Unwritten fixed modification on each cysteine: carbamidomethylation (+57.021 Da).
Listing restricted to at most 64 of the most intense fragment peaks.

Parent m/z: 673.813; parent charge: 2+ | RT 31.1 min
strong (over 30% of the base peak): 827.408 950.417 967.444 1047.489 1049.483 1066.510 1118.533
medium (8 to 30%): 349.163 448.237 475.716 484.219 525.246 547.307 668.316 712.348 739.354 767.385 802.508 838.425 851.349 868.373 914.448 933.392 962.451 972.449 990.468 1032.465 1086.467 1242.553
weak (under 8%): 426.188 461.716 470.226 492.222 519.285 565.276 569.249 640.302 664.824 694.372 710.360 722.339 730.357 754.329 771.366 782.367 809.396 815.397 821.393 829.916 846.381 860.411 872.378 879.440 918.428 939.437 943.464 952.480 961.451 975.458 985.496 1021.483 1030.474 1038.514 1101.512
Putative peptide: NNAGYPHNVVFD
Assignment confidence: very strong
Other contenders: none
Molecular formula: C60H83N17O19 | Monoisotopic mass: 1345.6051 Da | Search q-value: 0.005 | Protein match: Plastocyanin major isoform, chloroplastic (DRT112, P42699) | Position in protein: 99-110 | Protein's organism: Arabidopsis thaliana | Neutral mass: 1345.611 Da | Cleavage: one end was not made by the enzyme | Stretches of unproven order: F11-D12
Assigned peaks:
internal-PHN	349.163
b9-17^2+	475.716
b9^2+	484.219
b10-17^2+	525.246
internal-PHNVVF	694.372
y6-18	712.348
y6	730.357
b7	754.329
y7-18	809.396
y7	827.408
b8-17	851.349
b8	868.373
b9-17	950.417
b9	967.444
y8-18	972.449
y8	990.468
y9-17	1030.474
a10	1038.514
y9	1047.489
b10-17	1049.483
b10	1066.510
y10-17	1101.512
y10	1118.533

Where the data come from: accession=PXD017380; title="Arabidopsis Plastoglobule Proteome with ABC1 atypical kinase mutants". Sample origin: Arabidopsis thaliana. Recorded for this sample: strain: Col-0; time: 2.5 weeks growth; medium: soil, 16 hour photoperiod. Proteins were proteolysed with trypsin. Acquisition was done on Q Exactive.